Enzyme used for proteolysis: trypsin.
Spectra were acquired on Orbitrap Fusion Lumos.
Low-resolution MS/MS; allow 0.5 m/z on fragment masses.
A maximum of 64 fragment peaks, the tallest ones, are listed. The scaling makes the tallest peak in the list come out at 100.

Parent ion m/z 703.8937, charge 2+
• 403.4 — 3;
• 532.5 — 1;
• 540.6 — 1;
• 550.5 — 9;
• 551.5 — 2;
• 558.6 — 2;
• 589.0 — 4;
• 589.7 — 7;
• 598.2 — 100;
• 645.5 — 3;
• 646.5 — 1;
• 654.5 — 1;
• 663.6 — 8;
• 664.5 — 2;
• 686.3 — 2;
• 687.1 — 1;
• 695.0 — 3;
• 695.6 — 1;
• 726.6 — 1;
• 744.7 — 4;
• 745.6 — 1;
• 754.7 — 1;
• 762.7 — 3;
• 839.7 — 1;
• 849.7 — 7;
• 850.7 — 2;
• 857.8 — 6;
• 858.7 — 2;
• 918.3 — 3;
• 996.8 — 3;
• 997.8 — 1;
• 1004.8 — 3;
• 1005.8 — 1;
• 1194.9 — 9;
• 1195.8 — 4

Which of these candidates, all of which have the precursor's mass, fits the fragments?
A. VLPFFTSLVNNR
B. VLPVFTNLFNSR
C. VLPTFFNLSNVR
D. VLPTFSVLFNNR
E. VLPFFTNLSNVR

Option D: VLPTFSVLFNNR. Tally of matched b and y ions: 5 for A, 3 for B, 6 for C, 14 for D and 3 for E.

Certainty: 0.99
Assignments: 403.4 -> y3, 550.5 -> y4, 663.6 -> y5, 762.7 -> y6, 849.7 -> y7, 996.8 -> y8, 1194.9 -> y10, 598.2 -> y10^2, 744.7 -> b7, 857.8 -> b8, 1004.8 -> b9, 589.0 -> y10-H2O^2, 726.6 -> b7-H2O, 839.7 -> b8-H2O, 551.5 -> y4 iso1, 664.5 -> y5 iso1, 850.7 -> y7 iso1, 858.7 -> b8 iso1, 997.8 -> y8 iso1, 1005.8 -> b9 iso1, 1195.8 -> y10 iso1